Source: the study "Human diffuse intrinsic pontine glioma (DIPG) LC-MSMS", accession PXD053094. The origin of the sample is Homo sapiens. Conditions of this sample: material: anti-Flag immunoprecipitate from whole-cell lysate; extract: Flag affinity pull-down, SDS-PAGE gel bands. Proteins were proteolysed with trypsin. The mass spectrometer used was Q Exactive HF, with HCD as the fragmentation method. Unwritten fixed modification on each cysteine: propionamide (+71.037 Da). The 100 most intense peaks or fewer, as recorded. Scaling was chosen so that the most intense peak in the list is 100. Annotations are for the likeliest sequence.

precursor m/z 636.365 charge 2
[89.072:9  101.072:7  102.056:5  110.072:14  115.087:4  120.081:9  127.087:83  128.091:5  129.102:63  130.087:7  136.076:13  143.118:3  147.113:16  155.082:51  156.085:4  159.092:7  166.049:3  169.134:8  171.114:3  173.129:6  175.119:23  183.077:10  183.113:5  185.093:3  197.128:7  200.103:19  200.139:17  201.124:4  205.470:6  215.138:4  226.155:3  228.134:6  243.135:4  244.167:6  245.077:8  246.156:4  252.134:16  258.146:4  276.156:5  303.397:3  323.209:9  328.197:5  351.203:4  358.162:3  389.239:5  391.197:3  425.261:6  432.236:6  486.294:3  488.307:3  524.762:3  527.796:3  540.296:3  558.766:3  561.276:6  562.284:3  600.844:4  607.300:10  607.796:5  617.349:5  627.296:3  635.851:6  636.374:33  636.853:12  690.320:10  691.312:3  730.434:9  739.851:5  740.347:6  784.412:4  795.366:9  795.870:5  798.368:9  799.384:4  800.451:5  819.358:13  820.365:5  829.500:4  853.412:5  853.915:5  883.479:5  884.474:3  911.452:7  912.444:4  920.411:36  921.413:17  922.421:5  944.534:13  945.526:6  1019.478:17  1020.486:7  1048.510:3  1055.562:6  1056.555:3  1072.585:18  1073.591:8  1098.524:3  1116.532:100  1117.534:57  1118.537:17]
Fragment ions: 147.113 y1, 276.156 y2, 389.239 y3, 488.307 y4, 617.349 y5, 730.434 y6, 829.500 y7, 944.534 y8, 1072.585 y9, 600.844 y10(2+), 200.139 b2, 328.197 b3, 784.412 b7, 883.479 b8, 129.102 y1-18, 130.087 y1-17, 258.146 y2-18, 1055.562 y9-17, 527.796 y9-18(2+), 183.113 b2-17, 101.072 imm Q, 102.056 imm E, 884.474 b8 13C, 1073.591 y9 13C
Top hit: AKQDVIEVIEK [0.99]
PTMs: none
Monoisotopic mass: 1270.7133 Da
Matched intensity: 21%
Cleavages seen: 10 of 10
Protein: DNA-directed RNA polymerase II subunit RPB1 (POLR2A, P24928)
Location: 709-719
Measured neutral mass: 1270.715 Da
Order not fixed by the main ion series: none